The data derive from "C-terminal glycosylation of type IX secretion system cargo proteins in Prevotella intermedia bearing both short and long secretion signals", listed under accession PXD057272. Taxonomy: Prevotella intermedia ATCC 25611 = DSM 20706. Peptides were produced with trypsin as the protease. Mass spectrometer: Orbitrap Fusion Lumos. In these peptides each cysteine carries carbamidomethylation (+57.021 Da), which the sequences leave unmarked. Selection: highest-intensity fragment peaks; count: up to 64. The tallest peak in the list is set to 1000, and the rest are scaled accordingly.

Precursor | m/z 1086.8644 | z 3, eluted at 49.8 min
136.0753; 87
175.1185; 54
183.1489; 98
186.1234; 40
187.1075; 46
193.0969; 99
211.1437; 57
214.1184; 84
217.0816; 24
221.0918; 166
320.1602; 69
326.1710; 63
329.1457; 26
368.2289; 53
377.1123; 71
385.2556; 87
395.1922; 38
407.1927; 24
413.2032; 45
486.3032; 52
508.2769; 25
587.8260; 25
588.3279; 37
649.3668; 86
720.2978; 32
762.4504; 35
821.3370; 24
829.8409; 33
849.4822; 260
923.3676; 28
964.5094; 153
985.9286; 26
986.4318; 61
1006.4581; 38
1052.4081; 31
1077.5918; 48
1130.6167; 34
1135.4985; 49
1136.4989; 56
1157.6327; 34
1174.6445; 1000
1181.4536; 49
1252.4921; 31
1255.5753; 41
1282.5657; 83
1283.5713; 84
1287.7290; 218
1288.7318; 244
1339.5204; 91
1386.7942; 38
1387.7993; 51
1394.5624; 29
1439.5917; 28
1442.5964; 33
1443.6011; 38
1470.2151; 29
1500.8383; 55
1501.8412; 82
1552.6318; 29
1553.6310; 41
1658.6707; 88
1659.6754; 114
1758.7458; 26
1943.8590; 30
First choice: GYVSAEENREFCTDVNVLPIDSIYTPIR as its M+1 isotope
Match confidence: 0.90
PTMs: only the fixed ones
Chemical formula: C143H221N37O48S
Theoretical neutral mass: 3256.5710 Da
Matched intensity: 86%
Source protein: DNA-directed RNA polymerase subunit alpha (rpoA, A0A2G8I966)
Protein positions: 151-178
Species: Prevotella intermedia
Neutral mass: 3257.571 Da (M+1 peak)
Identified fragments:
ion	m/z
y10	1174.6445
y7	849.4822
y11 13C	1288.7318
y11	1287.7290
b2	221.0918
y8	964.5094
b14 13C	1659.6754
a2	193.0969
int. LP-CO	183.1489
b14	1658.6707
imm. Y	136.0753
y3	385.2556
y5	649.3668
int. VN	214.1184
b11 13C	1283.5713
b11	1282.5657
y13 13C	1501.8412
int. CTD	377.1123
b3	320.1602
int. PID	326.1710
b17(2+) 13C	986.4318
int. LP	211.1437
b10 13C	1136.4989
y13	1500.8383
y1	175.1185
y3-NH3	368.2289
y4	486.3032
y12 13C	1387.7993
b10	1135.4985
y9	1077.5918
int. VS	187.1075
int. PIDS	413.2032
int. VN-CO	186.1234
b12 13C	1443.6011
b9	1006.4581
y12	1386.7942
y10(2+) 13C	588.3279
y6	762.4504
b14(2+)	829.8409
b12	1442.5964
b17(2+)	985.9286
int. DVN	329.1457
y10(2+)	587.8260
b4	407.1927
int. TD	217.0816